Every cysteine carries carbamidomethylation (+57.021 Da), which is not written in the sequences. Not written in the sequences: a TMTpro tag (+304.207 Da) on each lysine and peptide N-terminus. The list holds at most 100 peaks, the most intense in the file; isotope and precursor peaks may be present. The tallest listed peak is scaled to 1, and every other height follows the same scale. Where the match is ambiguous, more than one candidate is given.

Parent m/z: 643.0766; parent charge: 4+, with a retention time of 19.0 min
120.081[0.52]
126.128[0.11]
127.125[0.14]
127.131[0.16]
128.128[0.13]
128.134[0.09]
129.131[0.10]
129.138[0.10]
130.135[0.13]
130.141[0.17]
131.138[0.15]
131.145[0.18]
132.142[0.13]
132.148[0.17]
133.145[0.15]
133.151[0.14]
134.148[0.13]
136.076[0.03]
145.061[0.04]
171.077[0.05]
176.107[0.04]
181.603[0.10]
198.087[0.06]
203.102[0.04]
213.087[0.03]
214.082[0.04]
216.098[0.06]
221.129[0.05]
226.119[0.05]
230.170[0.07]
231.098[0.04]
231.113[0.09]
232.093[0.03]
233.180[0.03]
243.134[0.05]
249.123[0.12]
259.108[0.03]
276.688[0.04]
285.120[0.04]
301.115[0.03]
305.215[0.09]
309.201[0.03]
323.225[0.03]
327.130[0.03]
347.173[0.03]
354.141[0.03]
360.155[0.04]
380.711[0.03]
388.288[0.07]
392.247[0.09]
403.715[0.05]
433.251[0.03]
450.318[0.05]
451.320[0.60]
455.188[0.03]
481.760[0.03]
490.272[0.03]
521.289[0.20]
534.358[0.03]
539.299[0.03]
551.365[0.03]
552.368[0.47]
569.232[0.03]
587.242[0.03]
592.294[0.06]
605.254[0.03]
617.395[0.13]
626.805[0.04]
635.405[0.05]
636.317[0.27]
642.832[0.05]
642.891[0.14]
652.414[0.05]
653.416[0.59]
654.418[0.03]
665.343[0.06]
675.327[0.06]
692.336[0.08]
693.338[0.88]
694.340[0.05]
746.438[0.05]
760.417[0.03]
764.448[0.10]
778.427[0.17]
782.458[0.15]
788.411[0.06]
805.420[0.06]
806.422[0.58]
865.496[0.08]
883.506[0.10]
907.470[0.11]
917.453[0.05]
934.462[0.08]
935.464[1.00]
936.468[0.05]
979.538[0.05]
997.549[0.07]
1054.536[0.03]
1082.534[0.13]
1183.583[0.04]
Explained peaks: 120.081 = imm F, 126.128 = reporter ion, 127.125 = reporter ion, 127.131 = reporter ion, 128.128 = reporter ion, 128.134 = reporter ion, 129.131 = reporter ion, 129.138 = reporter ion, 130.135 = reporter ion, 130.141 = reporter ion, 131.138 = reporter ion, 131.145 = reporter ion, 132.142 = reporter ion, 132.148 = reporter ion, 133.145 = reporter ion, 133.151 = reporter ion, 134.148 = reporter ion, 145.061 = int. SG, 198.087 = int. NT-H2O, 203.102 = int. TT, 213.087 = int. TE-H2O, 214.082 = int. SSG-H2O, 216.098 = int. NT, 221.129 = int. FT-CO, 231.098 = int. TE, 231.113 = int. FT-H2O, 232.093 = int. SSG, 243.134 = int. LE, 249.123 = int. FT, 276.688 = y_2^2, 305.215 = whole tag, 392.247 = b_1, 433.251 = y_5-H2O^2, 451.320 = y_1, 490.272 = y_6-H2O^2, 521.289 = b_2, 534.358 = y_2-H2O, 552.368 = y_2, 635.405 = y_3-H2O, 636.317 = b_3, 653.416 = y_3, 654.418 = y_3 isotope, 665.343 = a_4, 675.327 = b_4-H2O, 693.338 = b_4, 694.340 = b_4 isotope, 764.448 = y_4-H2O, 778.427 = a_5, 782.458 = y_4, 788.411 = b_5-H2O, 806.422 = b_5, 865.496 = y_5-H2O, 883.506 = y_5, 907.470 = a_6, 917.453 = b_6-H2O, 935.464 = b_6, 936.468 = b_6 isotope, 979.538 = y_6-H2O, 997.549 = y_6, 1054.536 = a_7, 1082.534 = b_7, 1183.583 = b_8
Interpretation: SEN[+0.9840]GLEFTSSGSANTETTK - near certain
Modified residues: deamidation on N3; Molecular formula: C95[13C]14H175N23[15N]4O43; Calculated monoisotopic mass: 2568.2688 Da; Mass error: +3.3 ppm; Share of listed intensity explained: 84%; Backbone bonds with an ion: 14 of 18; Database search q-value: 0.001; From protein: Non-selective voltage-gated ion channel VDAC1 (Vdac1, Q60932); Position in protein: 48-66; Protein's organism: Mus musculus

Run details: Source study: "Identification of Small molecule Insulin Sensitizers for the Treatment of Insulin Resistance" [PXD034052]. Sample: Mus musculus. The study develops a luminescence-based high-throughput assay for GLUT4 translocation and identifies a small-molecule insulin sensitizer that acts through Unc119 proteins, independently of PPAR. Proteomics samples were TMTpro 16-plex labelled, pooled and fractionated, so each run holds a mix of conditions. Conditions of this sample: multiplex: pooled TMTpro-16plex channels of mixed experimental conditions. The digesting enzyme was trypsin. MS/MS on Orbitrap Eclipse, fragmentation by HCD.